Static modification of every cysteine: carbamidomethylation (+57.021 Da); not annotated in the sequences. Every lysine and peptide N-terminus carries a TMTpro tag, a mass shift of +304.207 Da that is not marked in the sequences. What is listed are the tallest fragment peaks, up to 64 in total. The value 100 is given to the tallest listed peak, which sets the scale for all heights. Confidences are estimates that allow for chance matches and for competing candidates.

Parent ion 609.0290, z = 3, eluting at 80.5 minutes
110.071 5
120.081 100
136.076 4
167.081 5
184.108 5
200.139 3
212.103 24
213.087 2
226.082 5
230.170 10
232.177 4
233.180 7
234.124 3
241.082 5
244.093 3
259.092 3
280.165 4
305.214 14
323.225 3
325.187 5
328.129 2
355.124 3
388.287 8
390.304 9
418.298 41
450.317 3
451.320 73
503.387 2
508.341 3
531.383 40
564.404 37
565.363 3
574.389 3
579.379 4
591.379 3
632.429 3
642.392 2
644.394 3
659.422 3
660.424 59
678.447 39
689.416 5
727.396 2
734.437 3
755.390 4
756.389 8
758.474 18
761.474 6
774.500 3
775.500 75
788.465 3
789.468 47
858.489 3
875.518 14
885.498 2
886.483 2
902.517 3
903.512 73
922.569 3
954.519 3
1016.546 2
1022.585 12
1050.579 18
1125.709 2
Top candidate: IIEENFPNLK (0.50) or IIEENFPNIK (0.50)
I/L variants: identical fragment masses.
Fragment assignments (best match): 120.081 (F immonium); 775.500 (y4); 903.512 (b5); 451.320 (y1); 660.424 (b3); 789.468 (b4); 418.298 (b1); 531.383 (b2); 678.447 (y3); 564.404 (y2); 212.103 (int PN); 1050.579 (b6); 758.474 (y4-NH3); 305.214 (intact tag); 875.518 (a5); 1022.585 (a6); 390.304 (a1); 761.474 (a4); 325.187 (int PNL); 226.082 (int EN-H2O); 184.108 (int PN-CO); 241.082 (int EE-H2O); 922.569 (y5); 259.092 (int EE); 632.429 (a3); 244.093 (int EN); 886.483 (b5-NH3); 885.498 (b5-H2O); 503.387 (a2)

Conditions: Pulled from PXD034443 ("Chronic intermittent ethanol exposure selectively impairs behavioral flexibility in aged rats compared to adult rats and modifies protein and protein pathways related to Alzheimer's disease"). Source species: Rattus norvegicus. Digestion: trypsin. Instrument used: Q Exactive HF.